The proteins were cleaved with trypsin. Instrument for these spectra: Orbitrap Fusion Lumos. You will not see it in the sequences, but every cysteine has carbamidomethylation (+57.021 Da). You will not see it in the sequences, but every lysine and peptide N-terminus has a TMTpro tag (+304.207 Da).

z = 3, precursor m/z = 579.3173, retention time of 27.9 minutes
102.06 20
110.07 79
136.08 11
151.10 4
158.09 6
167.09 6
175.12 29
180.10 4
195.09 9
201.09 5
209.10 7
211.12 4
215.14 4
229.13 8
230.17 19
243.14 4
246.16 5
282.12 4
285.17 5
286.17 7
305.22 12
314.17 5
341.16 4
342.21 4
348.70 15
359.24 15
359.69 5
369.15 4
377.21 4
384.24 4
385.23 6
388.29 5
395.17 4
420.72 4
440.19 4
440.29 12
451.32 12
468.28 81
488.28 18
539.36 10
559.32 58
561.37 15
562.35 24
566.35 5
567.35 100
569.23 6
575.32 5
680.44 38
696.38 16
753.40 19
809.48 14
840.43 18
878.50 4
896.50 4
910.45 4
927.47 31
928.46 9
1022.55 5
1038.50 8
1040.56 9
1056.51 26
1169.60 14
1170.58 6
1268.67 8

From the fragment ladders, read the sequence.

Precursor record: m/z 579.3173 | charge 3+ | neutral mass 1734.930 Da.

y fragments, read from the C-terminus, starting with one water and one proton (19.018):
y1 175.12: +156.10 = R
y2 246.16: +71.04 = A
y3 359.24: +113.08 = L/I
y4 488.28: +129.04 = E
y5 559.32: +71.04 = A
y6 696.38: +137.06 = H
y7 753.40: +57.02 = G
y8 840.43: +87.03 = S
y9 927.47: +87.04 = S
y10 1056.51: +129.04 = E
y11 1169.60: +113.09 = L/I
y12 1268.67: +99.07 = V
From the last y ion to the intact peptide (MH+): 467.27 = Y with the terminal +304.21

Here is the b series, read from the N-terminus and starting from a proton (1.007):
b1 468.28: +467.27 = Y with the terminal +304.21
b2 567.35: +99.07 = V
b3 680.44: +113.09 = L/I
b4 809.48: +129.04 = E
b5 896.50: +87.02 = S
b7 1040.56: +144.06 = a gap consistent with G + S

So the match is YVIESSGHAELAR, and its mass works out to 1734.923 Da. The steps do not tell L from I, so the letters chosen there are not shown by the ladders.

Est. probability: 99%
Peak identities:
102.06  E immonium
110.07  H immonium
136.08  Y immonium
158.09  y1-NH3
167.09  internal-GH-CO
175.12  y1
195.09  internal-GH
201.09  internal-AE
209.10  internal-HA
215.14  internal-IE-CO
229.13  y2-NH3
243.14  internal-IE
246.16  y2
282.12  internal-SGH
305.22  whole tag
342.21  y3-NH3
348.70  y6++
359.24  y3
369.15  internal-SSGH
377.21  y7++
395.17  internal-GHAE
420.72  y8++
440.29  a1
468.28  b1
488.28  y4
539.36  a2
559.32  y5
567.35  b2
680.44  b3
696.38  y6
753.40  y7
809.48  b4
840.43  y8
878.50  b5-H2O
896.50  b5
910.45  y9-NH3
927.47  y9
1022.55  b7-H2O
1038.50  y10-H2O
1040.56  b7
1056.51  y10
1169.60  y11
1268.67  y12